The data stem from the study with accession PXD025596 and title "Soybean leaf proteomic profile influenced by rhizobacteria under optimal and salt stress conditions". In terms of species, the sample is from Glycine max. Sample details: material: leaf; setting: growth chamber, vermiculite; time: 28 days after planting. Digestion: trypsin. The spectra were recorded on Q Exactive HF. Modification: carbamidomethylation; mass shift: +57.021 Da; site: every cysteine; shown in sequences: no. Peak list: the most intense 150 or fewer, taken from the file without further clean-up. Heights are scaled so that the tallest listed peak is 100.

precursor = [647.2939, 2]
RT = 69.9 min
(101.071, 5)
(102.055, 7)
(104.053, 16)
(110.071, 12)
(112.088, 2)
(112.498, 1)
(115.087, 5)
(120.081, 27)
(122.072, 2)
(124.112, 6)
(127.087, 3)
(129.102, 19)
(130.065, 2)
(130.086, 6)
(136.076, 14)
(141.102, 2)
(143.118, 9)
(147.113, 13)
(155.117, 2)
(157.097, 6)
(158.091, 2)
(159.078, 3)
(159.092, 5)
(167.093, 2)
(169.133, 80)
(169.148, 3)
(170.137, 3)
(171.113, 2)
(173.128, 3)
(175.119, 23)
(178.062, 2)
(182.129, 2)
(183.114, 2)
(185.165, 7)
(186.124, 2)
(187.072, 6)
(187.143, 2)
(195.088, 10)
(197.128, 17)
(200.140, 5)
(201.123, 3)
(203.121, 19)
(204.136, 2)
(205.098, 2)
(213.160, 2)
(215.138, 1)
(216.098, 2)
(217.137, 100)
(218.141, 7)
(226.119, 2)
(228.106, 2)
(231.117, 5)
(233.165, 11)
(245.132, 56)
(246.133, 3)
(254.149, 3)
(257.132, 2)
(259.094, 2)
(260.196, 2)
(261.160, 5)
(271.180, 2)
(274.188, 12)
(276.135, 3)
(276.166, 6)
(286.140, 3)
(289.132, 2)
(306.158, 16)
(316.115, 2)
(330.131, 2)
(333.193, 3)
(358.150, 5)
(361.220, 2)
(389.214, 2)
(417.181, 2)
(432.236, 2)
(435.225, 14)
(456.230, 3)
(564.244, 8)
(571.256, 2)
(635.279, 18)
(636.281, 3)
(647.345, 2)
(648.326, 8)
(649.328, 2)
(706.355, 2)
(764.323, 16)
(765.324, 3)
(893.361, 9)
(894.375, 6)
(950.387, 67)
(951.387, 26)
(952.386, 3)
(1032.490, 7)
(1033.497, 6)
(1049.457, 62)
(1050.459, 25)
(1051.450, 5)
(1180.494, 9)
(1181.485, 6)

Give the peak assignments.
E immonium	102.055
M immonium	104.053
R-17 immonium	112.088
int(VG-28)	129.102
int(VG)	157.097
y1-17	158.091
int(GE-28)	159.078
y1	175.119
int(GE)	187.072
int(MV-28)	203.121
a2	217.137
a2+i	218.141
int(MV)	231.117
b2	245.132
b2+i	246.133
int(EE)	259.094
int(VGE)	286.140
y2-17	289.132
y2	306.158
int(GEE)	316.115
int(EEA)	330.131
int(MVGE)	417.181
y4	564.244
y5	635.279
y5+i	636.281
y6	764.323
y6+i	765.324
y7	893.361
y8	950.387
y8+i	951.387
y8+2i	952.386
y9	1049.457
y9+i	1050.459
y10	1180.494

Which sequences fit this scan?
IMVGEEAEEMR
Match probability: 0.99